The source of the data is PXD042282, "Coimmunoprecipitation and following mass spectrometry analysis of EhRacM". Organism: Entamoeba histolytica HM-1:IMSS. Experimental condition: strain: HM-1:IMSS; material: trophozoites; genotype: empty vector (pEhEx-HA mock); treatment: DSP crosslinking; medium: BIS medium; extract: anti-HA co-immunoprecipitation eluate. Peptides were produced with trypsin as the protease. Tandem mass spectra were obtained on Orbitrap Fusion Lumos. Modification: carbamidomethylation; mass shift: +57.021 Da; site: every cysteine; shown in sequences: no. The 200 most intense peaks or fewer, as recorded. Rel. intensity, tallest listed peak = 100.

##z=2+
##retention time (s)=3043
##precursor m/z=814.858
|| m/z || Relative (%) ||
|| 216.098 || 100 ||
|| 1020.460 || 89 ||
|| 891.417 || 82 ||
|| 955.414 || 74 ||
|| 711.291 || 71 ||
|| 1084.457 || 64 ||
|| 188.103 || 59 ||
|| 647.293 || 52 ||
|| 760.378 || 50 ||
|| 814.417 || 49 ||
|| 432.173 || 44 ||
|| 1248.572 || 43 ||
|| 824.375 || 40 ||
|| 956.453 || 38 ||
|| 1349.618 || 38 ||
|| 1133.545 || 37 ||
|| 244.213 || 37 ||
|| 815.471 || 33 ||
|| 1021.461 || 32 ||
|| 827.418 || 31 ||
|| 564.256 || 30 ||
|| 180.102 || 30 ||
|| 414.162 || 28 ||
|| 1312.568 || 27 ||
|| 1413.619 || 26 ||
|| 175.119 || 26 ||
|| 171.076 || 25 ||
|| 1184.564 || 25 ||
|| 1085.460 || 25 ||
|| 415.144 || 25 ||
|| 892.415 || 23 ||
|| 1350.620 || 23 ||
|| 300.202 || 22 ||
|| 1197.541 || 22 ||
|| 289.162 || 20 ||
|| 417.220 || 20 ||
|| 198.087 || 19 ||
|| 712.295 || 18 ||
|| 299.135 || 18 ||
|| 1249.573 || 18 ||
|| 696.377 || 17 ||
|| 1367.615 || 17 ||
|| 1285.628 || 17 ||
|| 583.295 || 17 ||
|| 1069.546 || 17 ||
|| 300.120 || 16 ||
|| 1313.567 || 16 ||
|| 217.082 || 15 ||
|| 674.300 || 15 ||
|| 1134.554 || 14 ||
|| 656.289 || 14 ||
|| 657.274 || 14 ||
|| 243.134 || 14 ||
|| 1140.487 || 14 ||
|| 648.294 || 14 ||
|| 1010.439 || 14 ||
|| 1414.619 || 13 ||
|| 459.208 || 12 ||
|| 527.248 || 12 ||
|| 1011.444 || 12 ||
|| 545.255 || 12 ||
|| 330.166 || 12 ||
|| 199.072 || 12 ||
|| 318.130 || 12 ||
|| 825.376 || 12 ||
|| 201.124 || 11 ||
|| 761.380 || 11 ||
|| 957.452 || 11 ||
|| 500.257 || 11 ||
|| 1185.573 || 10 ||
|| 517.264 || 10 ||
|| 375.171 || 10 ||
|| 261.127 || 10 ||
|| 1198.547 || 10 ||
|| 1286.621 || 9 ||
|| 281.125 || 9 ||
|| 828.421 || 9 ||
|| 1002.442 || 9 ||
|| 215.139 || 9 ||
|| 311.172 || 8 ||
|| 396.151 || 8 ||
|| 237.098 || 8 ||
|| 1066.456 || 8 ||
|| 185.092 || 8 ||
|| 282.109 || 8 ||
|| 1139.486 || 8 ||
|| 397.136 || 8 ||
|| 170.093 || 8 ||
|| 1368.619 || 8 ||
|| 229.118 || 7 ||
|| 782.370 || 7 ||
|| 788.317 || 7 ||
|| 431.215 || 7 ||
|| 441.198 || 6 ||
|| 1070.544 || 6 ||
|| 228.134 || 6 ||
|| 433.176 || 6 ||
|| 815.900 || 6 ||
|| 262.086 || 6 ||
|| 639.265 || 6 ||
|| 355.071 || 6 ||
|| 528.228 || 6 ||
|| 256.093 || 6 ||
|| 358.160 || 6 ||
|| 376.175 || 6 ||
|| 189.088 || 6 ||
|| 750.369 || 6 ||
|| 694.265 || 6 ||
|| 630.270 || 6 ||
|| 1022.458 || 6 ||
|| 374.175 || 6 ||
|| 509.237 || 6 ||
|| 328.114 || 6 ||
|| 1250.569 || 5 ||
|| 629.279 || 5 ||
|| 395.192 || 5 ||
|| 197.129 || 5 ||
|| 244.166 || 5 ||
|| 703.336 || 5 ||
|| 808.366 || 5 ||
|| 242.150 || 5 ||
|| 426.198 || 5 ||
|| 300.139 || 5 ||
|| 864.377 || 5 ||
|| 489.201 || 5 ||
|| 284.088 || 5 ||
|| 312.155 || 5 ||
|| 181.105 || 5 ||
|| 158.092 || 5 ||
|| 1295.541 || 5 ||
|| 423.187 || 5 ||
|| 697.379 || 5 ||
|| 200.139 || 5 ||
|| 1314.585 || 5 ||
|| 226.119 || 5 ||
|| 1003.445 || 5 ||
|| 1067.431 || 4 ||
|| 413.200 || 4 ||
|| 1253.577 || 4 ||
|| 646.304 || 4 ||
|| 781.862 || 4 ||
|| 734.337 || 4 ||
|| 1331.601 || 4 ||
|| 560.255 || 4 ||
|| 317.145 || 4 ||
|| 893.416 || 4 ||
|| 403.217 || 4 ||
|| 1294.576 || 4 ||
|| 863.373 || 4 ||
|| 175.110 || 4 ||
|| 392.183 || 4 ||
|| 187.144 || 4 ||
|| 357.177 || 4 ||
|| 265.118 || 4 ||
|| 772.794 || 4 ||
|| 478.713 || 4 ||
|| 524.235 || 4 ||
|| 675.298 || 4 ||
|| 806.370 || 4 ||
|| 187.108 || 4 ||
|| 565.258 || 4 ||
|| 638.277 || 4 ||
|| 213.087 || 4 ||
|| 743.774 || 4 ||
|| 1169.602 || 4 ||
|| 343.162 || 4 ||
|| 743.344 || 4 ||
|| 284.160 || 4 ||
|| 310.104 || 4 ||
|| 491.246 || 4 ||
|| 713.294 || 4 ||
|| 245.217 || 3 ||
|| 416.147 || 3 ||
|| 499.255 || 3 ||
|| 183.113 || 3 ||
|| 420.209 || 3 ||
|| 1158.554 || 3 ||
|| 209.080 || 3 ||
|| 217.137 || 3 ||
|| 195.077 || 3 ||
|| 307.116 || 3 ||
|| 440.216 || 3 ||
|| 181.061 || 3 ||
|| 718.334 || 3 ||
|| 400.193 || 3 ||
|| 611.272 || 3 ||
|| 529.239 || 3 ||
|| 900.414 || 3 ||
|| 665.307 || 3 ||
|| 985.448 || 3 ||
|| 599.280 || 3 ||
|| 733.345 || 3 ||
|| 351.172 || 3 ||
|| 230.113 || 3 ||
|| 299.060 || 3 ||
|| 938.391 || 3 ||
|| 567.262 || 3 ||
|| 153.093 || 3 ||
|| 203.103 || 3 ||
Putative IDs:
#1 NTTDLEMIM(ox)M(ox)QNR, confident, 99%
Modifications: oxidation on M9 and oxidation on M10
Calculated monoisotopic mass: 1627.7004 Da
Matched intensity: 66%
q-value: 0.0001
Marked peaks: y1-NH3 158.092; int TT-CO 175.110; y1 175.119; int TT-H2O 185.092; a2 188.103; int TD-CO 189.088; b2-H2O 198.087; b2-NH3 199.072; int DL-CO 201.124; int TT 203.103; int LE-CO 215.139; b2 216.098; int TD 217.082; int DL 229.118; int LE 243.134; int IM(ox) 261.127; y2 289.162; b3-H2O 299.135; b3-NH3 300.120; b3-H2O 13C 300.139; int TDL-H2O 312.155; b3 317.145; int TTD 318.130; int TDL 330.166; int DLE 358.160; int LEM 374.175; y3-NH3 400.193; b4-H2O 414.162; b4-NH3 415.144; b4-NH3 13C 416.147; y3 417.220; int TTDL 431.215; b4 432.173; b4 13C 433.176; int TDLE 459.208; int DLEM 489.201; y4-CH4SO 500.257; a5 517.264; b5-H2O 527.248; b5-NH3 528.228; b5 545.255; y4 564.256; y4 13C 565.258; y9++ 599.280; a6 646.304; y5-CH4SO 647.293; y5-CH4SO 13C 648.294; b6-H2O 656.289; b6-NH3 657.274; b6 674.300; b6 13C 675.298; y5-NH3 694.265; y5 711.291; y5 13C 712.295; y5 13C2 713.294; y6-CH4SO 760.378; y6-CH4SO 13C 761.380; b7-NH3 788.317; y6 824.375; y6 13C 825.376; y7-CH4SO 891.417; y7-CH4SO 13C 892.415; y7-CH4SO 13C2 893.416; b8-H2O 900.414; y7-NH3 938.391; y7 955.414; y8-CH4SO 1020.460; y8-CH4SO 13C 1021.461; y8-CH4SO 13C2 1022.458; y8-H2O 1066.456; y8-NH3 1067.431; y8 1084.457; y8 13C 1085.460; y9-CH4SO 1133.545; y9-CH4SO 13C 1134.554; y9 1197.541; y9 13C 1198.547; y10-CH4SO 1248.572; y10-CH4SO 13C 1249.573; y10-CH4SO 13C2 1250.569; y10-NH3 1295.541; y10 1312.568; y10 13C 1313.567; y11-CH4SO 1349.618; y11-CH4SO 13C 1350.620; y11 1413.619; y11 13C 1414.619